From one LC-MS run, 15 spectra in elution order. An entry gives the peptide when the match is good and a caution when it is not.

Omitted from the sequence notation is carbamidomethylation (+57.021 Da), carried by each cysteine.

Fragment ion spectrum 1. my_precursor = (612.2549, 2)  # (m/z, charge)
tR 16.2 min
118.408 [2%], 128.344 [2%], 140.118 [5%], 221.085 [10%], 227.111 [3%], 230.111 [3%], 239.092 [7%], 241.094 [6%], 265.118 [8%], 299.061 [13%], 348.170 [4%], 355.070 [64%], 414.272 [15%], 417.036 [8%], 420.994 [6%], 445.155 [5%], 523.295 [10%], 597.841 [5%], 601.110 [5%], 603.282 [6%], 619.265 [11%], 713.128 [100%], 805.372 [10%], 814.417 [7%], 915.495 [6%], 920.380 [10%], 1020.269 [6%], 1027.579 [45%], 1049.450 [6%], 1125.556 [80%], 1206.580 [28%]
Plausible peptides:
  SSEDSVEEEGR | probable, 90%
Calculated mass: 1222.4950 Da; Stretches of unproven order: S5-V6, E7-R11
Peak annotations: 619.265 [y5] | 805.372 [y7] | 920.380 [y8] | 1049.450 [y9]

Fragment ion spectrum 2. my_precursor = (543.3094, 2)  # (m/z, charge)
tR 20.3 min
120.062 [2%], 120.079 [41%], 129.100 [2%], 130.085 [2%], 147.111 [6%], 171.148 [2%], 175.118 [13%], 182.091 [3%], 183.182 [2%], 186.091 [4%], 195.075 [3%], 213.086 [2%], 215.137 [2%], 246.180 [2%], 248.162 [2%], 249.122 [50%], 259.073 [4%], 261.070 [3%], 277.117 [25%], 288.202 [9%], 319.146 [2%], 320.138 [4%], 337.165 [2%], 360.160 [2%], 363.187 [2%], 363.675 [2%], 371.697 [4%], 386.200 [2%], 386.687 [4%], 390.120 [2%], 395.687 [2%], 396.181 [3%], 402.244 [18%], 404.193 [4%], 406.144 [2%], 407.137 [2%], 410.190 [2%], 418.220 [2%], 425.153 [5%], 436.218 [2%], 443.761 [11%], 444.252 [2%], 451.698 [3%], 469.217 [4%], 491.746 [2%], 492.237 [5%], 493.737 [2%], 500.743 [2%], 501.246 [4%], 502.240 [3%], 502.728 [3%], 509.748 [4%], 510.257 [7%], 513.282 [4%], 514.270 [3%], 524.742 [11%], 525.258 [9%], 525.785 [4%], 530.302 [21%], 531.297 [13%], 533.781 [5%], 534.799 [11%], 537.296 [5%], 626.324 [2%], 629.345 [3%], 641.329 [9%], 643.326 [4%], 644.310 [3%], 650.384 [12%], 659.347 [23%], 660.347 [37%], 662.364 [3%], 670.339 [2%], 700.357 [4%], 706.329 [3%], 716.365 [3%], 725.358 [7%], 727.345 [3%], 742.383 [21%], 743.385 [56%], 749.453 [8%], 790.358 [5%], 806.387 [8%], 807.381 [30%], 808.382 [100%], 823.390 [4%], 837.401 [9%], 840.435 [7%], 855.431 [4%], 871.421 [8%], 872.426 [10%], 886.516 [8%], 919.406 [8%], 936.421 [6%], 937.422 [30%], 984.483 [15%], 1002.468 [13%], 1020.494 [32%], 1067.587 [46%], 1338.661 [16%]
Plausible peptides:
  QAHVIYGAVK | probable, 90%
Calculated mass: 1084.6029 Da; Stretches of unproven order: Q1-A2, Y6-A8
Peak annotations: 129.100 [y1-H2O] | 130.085 [y1-NH3] | 147.111 [y1] | 182.091 [b2-H2O] | 246.180 [y2] | 319.146 [b3-H2O] | 320.138 [b3-NH3] | 337.165 [b3] | 418.220 [b4-H2O] | 443.761 [y8^2] | 531.297 [b5-H2O] | 534.799 [prec-NH3^2] | 537.296 [y5] | 650.384 [y6] | 749.453 [y7] | 840.435 [b8] | 886.516 [y8]

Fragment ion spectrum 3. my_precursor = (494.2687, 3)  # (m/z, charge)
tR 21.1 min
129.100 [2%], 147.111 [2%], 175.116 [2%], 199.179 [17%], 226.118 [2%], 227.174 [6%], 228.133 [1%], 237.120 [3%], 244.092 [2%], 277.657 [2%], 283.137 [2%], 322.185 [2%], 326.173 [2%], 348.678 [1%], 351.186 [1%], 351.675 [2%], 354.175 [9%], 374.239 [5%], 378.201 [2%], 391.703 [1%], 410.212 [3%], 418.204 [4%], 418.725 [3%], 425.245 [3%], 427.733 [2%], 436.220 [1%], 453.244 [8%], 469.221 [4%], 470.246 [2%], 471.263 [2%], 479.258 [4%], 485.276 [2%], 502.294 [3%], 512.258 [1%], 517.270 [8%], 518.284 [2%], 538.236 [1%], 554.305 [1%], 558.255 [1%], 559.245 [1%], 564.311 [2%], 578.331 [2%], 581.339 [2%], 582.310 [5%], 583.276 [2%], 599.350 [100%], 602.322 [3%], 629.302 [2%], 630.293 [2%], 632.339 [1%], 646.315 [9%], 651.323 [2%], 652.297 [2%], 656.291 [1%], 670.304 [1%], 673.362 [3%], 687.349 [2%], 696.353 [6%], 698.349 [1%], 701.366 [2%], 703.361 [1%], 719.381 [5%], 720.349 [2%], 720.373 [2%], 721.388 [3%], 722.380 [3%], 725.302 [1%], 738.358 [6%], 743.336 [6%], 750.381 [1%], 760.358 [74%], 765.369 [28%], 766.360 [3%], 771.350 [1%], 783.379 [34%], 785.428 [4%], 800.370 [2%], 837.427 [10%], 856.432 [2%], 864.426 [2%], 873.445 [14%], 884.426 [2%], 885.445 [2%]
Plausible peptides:
  LAHM[Oxidation]LNSVPQGAVK | secure, 99%
Calculated mass: 1479.7868 Da; Stretches of unproven order: L1-H3, G11-V13
Peak annotations: 129.100 [y1-H2O] | 147.111 [y1] | 226.118 [internal PQ] | 228.133 [internal LN] | 283.137 [internal PQG] | 322.185 [b3] | 348.678 [b6^2] | 354.175 [internal PQGA] | 374.239 [y4] | 453.244 [internal PQGAV] | 469.221 [b4] | 485.276 [y5-NH3] | 502.294 [y5] | 582.310 [b5] | 599.350 [y6] | 696.353 [b6] | 719.381 [b7-CH4SO] | 765.369 [b7-H2O] | 766.360 [b7-NH3] | 783.379 [b7] | 864.426 [b8-H2O]

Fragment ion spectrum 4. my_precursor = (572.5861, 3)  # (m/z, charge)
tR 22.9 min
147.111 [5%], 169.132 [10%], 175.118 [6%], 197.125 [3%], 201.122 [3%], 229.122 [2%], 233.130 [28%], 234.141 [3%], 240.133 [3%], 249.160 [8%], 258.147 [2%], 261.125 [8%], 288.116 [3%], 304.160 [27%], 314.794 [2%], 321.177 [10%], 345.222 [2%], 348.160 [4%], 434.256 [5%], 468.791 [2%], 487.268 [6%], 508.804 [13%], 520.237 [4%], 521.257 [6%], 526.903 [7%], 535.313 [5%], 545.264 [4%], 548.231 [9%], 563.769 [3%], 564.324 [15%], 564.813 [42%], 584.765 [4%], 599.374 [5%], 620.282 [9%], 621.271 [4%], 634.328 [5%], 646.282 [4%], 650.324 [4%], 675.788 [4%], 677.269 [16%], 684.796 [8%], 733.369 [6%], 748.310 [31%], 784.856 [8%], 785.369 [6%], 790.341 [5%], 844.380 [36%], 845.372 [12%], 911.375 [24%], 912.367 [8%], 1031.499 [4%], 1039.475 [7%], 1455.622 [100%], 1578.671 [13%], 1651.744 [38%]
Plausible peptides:
  M[Oxidation]LSEAEKYAEEDER | secure, 99%
Calculated mass: 1714.7356 Da; Stretches of unproven order: E11-D12
Peak annotations: 175.118 [y1] | 201.122 [internal LS] | 233.130 [a2] | 240.133 [internal EK-H2O] | 258.147 [internal EK] | 261.125 [b2] | 288.116 [internal SEA] | 304.160 [y2] | 348.160 [b3] | 520.237 [b9^2] | 548.231 [b5] | 584.765 [b10^2] | 620.282 [y10^2] | 675.788 [y11-H2O^2] | 677.269 [b6] | 684.796 [y11^2] | 748.310 [y6] | 784.856 [y13^2] | 911.375 [y7] | 1039.475 [b9] | 1455.622 [y12]

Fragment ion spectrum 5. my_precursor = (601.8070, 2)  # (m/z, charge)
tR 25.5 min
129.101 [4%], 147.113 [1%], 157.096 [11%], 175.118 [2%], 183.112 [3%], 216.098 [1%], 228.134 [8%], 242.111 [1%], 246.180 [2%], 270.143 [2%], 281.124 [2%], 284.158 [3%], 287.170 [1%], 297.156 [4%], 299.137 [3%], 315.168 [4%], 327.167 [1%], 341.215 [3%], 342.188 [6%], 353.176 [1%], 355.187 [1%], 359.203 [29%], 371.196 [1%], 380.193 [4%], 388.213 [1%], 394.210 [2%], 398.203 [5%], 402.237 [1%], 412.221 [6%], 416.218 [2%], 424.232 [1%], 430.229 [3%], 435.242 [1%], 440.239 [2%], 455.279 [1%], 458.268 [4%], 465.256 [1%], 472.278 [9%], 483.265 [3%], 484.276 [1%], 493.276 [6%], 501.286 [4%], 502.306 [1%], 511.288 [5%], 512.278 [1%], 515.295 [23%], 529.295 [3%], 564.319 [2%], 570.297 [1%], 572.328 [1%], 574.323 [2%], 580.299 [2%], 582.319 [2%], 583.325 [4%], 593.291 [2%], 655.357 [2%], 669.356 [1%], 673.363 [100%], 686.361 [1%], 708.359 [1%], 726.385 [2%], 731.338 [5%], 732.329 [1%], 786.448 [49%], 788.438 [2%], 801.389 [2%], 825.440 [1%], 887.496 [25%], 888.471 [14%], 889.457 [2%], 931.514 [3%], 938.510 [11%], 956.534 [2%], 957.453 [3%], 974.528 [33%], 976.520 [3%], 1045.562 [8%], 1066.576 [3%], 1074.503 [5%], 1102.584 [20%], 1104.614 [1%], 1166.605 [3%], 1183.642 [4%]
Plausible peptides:
  KWSDVDPEVK | probable, 90%
Calculated mass: 1201.5979 Da; Stretches of unproven order: W2-S3, V5-D6, P7-E8
Peak annotations: 129.101 [y1-H2O] | 147.113 [y1] | 246.180 [y2] | 472.278 [y4] | 593.291 [prec-NH3^2] | 669.356 [y6-NH3] | 686.361 [y6] | 731.338 [b6] | 801.389 [y7] | 1074.503 [y9]

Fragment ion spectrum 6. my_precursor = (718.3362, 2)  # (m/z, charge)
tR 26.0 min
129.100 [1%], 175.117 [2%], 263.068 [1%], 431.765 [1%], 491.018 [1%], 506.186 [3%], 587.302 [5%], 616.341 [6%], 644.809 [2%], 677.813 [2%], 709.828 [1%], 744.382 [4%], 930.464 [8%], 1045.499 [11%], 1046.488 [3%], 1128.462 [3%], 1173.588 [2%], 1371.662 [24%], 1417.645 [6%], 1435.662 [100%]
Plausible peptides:
  M[Oxidation]DKDWQAQIER | secure, 99%
Calculated mass: 1434.6562 Da; Stretches of unproven order: A7-E10
Peak annotations: 175.117 [y1] | 263.068 [b2] | 506.186 [b4] | 587.302 [y9^2] | 616.341 [y5] | 644.809 [y10^2] | 709.828 [prec-NH3^2] | 744.382 [y6] | 930.464 [y7] | 1045.499 [y8] | 1173.588 [y9]

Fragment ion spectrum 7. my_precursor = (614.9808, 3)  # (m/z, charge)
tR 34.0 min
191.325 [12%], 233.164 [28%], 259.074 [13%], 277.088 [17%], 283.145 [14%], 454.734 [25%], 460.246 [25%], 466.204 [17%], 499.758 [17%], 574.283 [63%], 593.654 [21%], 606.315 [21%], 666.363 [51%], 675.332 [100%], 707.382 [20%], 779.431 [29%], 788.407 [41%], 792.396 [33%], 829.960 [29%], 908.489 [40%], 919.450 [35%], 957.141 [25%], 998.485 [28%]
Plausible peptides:
  TAIHTAAIEM[Oxidation]LTGPDSAK | probable, 90%
Calculated mass: 1841.9193 Da; Stretches of unproven order: T1-A7, G13-K18
Peak annotations: 574.283 [y6] | 666.363 [b7] | 675.332 [y7] | 779.431 [b8] | 788.407 [y8] | 908.489 [b9]

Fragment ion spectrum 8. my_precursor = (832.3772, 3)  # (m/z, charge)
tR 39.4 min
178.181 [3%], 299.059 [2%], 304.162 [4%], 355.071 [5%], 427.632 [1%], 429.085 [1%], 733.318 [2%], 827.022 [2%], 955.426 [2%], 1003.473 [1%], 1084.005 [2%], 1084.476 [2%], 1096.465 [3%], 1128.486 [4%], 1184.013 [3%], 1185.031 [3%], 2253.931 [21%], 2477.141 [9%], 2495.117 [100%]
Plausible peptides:
  KLSEEEAADRFEEIDQDADER | probable, 90%
Calculated mass: 2494.1096 Da; Stretches of unproven order: S3-D15, Q16-D17, A18-D19, E20-R21
Peak annotations: 304.162 [y2] | 733.318 [y6] | 955.426 [b9-H2O] | 1003.473 [b17^2] | 1096.465 [b19^2] | 1184.013 [y20^2] | 2253.931 [y19] | 2495.117 [prec]

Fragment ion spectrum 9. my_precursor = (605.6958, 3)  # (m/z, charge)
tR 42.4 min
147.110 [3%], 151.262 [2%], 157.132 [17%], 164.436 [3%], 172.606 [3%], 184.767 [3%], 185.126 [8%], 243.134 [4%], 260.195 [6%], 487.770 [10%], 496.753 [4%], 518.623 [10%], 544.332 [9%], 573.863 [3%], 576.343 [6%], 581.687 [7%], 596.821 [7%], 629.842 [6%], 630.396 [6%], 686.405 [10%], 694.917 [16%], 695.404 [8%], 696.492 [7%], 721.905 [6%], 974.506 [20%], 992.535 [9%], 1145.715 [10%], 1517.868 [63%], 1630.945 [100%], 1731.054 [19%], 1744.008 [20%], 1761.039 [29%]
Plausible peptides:
  ALLEENPSKHPIIILK | secure, 99%
Calculated mass: 1814.0666 Da; Stretches of unproven order: P7-H10, P11-I13
Peak annotations: 147.110 [y1] | 157.132 [a2] | 185.126 [b2] | 243.134 [internal LE] | 260.195 [y2] | 630.396 [y11^2] | 686.405 [y12-NH3^2] | 694.917 [y12^2] | 696.492 [y6] | 721.905 [b13^2] | 1145.715 [y10] | 1517.868 [y13] | 1630.945 [y14] | 1744.008 [y15]

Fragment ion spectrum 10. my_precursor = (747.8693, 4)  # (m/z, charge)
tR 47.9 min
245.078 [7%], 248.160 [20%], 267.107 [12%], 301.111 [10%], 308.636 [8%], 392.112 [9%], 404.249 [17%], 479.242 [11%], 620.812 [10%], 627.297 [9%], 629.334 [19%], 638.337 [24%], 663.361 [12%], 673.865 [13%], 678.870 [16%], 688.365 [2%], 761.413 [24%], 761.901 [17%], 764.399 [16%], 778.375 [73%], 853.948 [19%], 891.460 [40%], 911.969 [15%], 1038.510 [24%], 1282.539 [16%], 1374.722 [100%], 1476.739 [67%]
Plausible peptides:
  EHLEKPIQVSNVFGQDEM[Oxidation]IDCVGVTK | probable, 90%
Calculated mass: 2987.4369 Da; Stretches of unproven order: E1-H2, L3-N11, G14-Q15, D16-E17, C21-V22, G23-V24, T25-K26
Peak annotations: 245.078 [internal DE] | 248.160 [y2] | 267.107 [b2] | 301.111 [internal GQD] | 392.112 [internal DEM[Oxidation]] | 404.249 [y4] | 629.334 [b11-H2O^2] | 638.337 [b11^2] | 663.361 [y6] | 678.870 [b12-H2O^2] | 761.413 [b13^2] | 778.375 [y7] | 853.948 [b15^2] | 891.460 [y8] | 1038.510 [y9] | 1374.722 [b12]

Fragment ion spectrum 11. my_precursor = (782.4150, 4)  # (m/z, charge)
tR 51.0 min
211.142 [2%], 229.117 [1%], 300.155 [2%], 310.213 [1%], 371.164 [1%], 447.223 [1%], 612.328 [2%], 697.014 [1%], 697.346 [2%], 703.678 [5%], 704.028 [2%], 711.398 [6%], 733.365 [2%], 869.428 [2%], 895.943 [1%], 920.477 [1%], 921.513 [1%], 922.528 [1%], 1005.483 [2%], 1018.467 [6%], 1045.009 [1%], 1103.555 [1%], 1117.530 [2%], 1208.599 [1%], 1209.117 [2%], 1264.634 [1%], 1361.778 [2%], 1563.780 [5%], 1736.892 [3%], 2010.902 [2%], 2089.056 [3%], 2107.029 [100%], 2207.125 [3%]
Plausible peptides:
  VAAIEAGVPIVPGTDGPVTTKEEALEFCKK | uncertain, 60%
  none of these | uncertain, 40%
Peak annotations: 211.142 [internal PI] | 310.213 [internal VPI] | 612.328 [b7] | 711.398 [b8] | 733.365 [y12-H2O^2] | 1005.483 [y18^2] | 1045.009 [y19-H2O^2] | 1103.555 [y20^2] | 1208.599 [y22^2] | 1264.634 [y10-NH3] | 1736.892 [y15] | 2089.056 [y19-H2O] | 2107.029 [y19]

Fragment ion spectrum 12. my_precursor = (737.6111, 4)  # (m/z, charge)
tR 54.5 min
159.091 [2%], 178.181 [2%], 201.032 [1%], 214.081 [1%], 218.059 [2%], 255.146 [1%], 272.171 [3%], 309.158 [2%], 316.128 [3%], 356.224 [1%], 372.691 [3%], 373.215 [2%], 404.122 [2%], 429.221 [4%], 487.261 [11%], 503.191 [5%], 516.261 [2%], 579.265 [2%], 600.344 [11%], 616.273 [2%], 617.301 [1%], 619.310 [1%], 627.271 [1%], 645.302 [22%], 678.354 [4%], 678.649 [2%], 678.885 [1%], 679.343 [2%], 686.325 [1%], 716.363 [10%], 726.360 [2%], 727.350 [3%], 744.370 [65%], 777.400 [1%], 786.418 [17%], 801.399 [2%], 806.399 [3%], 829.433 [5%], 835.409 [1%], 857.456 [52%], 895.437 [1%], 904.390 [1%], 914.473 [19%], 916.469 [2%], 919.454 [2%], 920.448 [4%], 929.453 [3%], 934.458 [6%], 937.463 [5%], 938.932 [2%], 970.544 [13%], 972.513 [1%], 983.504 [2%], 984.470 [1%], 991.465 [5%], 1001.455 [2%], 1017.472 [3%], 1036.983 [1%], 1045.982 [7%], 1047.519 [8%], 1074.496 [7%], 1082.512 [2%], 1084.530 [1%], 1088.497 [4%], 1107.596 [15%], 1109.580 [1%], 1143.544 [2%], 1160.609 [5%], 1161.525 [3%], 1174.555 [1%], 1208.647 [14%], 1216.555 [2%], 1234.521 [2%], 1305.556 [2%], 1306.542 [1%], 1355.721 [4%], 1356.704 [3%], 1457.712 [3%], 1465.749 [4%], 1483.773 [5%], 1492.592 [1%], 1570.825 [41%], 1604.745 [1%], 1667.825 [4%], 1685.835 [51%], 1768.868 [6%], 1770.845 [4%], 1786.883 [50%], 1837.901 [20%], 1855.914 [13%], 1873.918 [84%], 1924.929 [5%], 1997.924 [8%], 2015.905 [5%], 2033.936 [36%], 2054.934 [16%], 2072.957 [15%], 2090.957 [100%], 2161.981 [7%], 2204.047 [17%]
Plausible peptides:
  KINCEVIGCSTDSQFTHLAWINTPR | secure, 99%
Calculated mass: 2946.4116 Da; Stretches of unproven order: K1-N3, P24-R25
Peak annotations: 159.091 [immonium W] | 218.059 [internal GC] | 255.146 [y2-NH3] | 272.171 [y2] | 356.224 [b3] | 372.691 [b6^2] | 373.215 [y3] | 404.122 [internal NCE] | 487.261 [y4] | 503.191 [internal NCEV] | 516.261 [b4] | 600.344 [y5] | 645.302 [b5] | 678.354 [y11^2] | 678.649 [y17^3] | 726.360 [b6-H2O] | 727.350 [b6-NH3] | 744.370 [b6] | 777.400 [y13-NH3^2] | 786.418 [y6] | 857.456 [b7] | 914.473 [b8] | 937.463 [y16^2] | 970.544 [y8] | 1017.472 [y17^2] | 1036.983 [b18-H2O^2] | 1045.982 [b18^2] | 1074.496 [b9] | 1107.596 [y9] | 1143.544 [b10-H2O] | 1161.525 [b10] | 1174.555 [b20^2] | 1208.647 [y10] | 1355.721 [y11] | 1465.749 [y12-H2O] | 1483.773 [y12] | 1570.825 [y13] | 1667.825 [y14-H2O] | 1685.835 [y14] | 1768.868 [y15-H2O] | 1786.883 [y15] | 1855.914 [y16-H2O] | 1873.918 [y16] | 2015.905 [y17-H2O] | 2033.936 [y17] | 2072.957 [b18-H2O] | 2090.957 [b18] | 2161.981 [b19] | 2204.047 [y19]

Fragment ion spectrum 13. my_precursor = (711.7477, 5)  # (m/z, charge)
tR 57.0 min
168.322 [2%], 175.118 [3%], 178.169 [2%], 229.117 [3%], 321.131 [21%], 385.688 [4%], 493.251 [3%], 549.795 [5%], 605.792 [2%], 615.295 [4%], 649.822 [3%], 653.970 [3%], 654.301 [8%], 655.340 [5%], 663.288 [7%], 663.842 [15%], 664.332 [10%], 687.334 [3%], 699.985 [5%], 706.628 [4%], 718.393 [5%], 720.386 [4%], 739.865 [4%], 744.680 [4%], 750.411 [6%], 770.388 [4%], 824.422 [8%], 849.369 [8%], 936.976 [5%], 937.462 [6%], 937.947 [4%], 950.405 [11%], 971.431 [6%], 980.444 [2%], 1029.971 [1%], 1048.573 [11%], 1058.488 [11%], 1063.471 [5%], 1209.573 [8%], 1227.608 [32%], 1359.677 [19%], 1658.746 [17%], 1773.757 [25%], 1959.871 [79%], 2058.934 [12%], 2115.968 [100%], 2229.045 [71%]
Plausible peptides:
  IKEFHDINTEVLGVSVDSHFSHLTWCNVDR | probable, 90%
Calculated mass: 3553.7049 Da; Stretches of unproven order: I1-D6, I7-E10, S15-V16, S18-L23, C26-D29
Peak annotations: 175.118 [y1] | 229.117 [internal DI] | 385.688 [b6^2] | 605.792 [b10-NH3^2] | 653.970 [y16^3] | 663.288 [y5] | 663.842 [b11^2] | 720.386 [b12^2] | 770.388 [b6] | 849.369 [y6] | 950.405 [y7] | 971.431 [y16-H2O^2] | 980.444 [y16^2] | 1029.971 [y17^2] | 1058.488 [y18^2] | 1209.573 [b10-H2O] | 1227.608 [b10] | 1658.746 [y13] | 1773.757 [y14] | 1959.871 [y16] | 2058.934 [y17] | 2115.968 [y18] | 2229.045 [y19]

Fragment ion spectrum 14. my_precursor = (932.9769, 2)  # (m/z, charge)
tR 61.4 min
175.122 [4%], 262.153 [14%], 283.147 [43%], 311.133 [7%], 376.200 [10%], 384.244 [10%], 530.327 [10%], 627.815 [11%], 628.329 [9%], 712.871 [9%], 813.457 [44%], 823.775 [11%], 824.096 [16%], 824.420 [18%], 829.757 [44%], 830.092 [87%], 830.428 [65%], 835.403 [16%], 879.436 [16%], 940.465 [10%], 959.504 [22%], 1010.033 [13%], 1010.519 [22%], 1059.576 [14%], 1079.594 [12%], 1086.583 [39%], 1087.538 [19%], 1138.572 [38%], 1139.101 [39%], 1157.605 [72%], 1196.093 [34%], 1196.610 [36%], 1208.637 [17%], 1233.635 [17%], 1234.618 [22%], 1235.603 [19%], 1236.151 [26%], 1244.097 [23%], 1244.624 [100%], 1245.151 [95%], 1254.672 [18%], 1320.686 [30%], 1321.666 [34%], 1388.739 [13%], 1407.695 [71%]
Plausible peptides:
  AVSSLSYACLPADLEIR | probable, 90%
Calculated mass: 1863.9400 Da; Stretches of unproven order: A1-L5, C9-L10, P11-D13, L14-I16
Peak annotations: 175.122 [y1] | 530.327 [y4] | 628.329 [y5-NH3] | 813.457 [y7] | 1086.583 [y9] | 1157.605 [y10] | 1320.686 [y11] | 1407.695 [y12]

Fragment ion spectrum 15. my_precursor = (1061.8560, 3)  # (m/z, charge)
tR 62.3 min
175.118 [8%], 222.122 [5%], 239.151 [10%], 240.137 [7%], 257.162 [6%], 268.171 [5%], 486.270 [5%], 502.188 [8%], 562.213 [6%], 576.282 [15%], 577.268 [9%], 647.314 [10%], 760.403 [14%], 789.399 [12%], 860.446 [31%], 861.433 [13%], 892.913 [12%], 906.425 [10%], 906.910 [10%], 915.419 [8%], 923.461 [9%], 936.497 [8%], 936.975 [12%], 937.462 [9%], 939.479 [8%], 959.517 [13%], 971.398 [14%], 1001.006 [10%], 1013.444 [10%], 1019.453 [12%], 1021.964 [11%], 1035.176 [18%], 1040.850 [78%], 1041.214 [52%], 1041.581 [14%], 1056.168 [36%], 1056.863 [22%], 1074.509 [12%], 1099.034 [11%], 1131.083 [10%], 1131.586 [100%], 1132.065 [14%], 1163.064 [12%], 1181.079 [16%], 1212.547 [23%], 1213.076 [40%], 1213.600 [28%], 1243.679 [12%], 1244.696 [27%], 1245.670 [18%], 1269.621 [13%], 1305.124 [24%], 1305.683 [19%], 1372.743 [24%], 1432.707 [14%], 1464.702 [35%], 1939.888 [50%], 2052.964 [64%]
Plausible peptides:
  KQFGDAIYNFQSM[Oxidation]QHQIATVATEIEAAR | probable, 90%
Calculated mass: 3182.5455 Da; Stretches of unproven order: K1-Q2, F3-D5, N9-H15, A18-T19, T22-A27
Peak annotations: 175.118 [y1] | 222.122 [b4-H2O^2] | 239.151 [b2-H2O] | 240.137 [b2-NH3] | 257.162 [b2] | 576.282 [b5] | 647.314 [b6] | 760.403 [b7] | 789.399 [y7] | 860.446 [y8] | 906.425 [b15^2] | 923.461 [b8] | 959.517 [y9] | 1056.168 [prec-NH3^3] | 1131.586 [y11] | 1244.696 [y12] | 1372.743 [y13] | 1939.888 [b16] | 2052.964 [b17]

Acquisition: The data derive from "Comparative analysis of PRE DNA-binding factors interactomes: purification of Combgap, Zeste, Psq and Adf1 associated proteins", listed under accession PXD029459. Sample species: Drosophila melanogaster. Affinity purification coupled to mass spectrometry was used to identify proteins associated with four Polycomb Response Element DNA-binding factors (Combgap, Psq, Zeste and Adf1) in Drosophila. Nuclear extracts from S2 cells were immunoprecipitated with polyclonal antibodies against each factor or with non-immune rabbit IgG as a control, each in triplicate. S2 nuclear extract immunoprecipitated with antibody-coupled protein A Sepharose, SDS elution, TCA precipitation, SDC reduction/alkylation, trypsin digestion, SDB-RPS StageTip cleanup; nanoLC C18 reverse phase, Orbitrap Fusion Lumos, DDA with HCD. The peptides result from digestion with trypsin. Tandem mass spectra were obtained on Orbitrap Fusion Lumos.